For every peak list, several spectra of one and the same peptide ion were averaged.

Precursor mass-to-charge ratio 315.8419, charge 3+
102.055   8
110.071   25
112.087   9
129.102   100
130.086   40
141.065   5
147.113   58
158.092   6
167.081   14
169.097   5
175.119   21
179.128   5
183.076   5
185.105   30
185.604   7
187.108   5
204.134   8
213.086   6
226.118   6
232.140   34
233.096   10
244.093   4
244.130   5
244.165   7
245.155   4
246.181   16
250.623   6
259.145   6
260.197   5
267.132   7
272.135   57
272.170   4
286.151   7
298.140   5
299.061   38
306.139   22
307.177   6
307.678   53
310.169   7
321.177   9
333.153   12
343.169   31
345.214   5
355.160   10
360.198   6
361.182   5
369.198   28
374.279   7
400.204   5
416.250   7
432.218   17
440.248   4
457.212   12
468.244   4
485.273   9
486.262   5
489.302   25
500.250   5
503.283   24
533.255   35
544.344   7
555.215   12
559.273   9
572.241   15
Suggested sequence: RDANDKVK, near certain
Share of listed intensity explained: 41%; Cleavages seen: 6 of 7; Protein's organism: Escherichia coli; Order not fixed by the main ion series: R1-D2
Peak annotations: 129.102 is y1-H2O, 147.113 is y1, 272.135 is b2, 130.086 is y1-NH3, 343.169 is b3, 489.302 is y4, 246.181 is y2, 572.241 is b5, 457.212 is b4, 555.215 is b5-NH3, 112.087 is R-NH3 immonium, 310.169 is parent-NH3+++, 374.279 is y3, 400.204 is b7++, 179.128 is y3-NH3++, 245.155 is y4++

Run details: The sample material stems from Escherichia coli. Note that fragmentation was by HCD.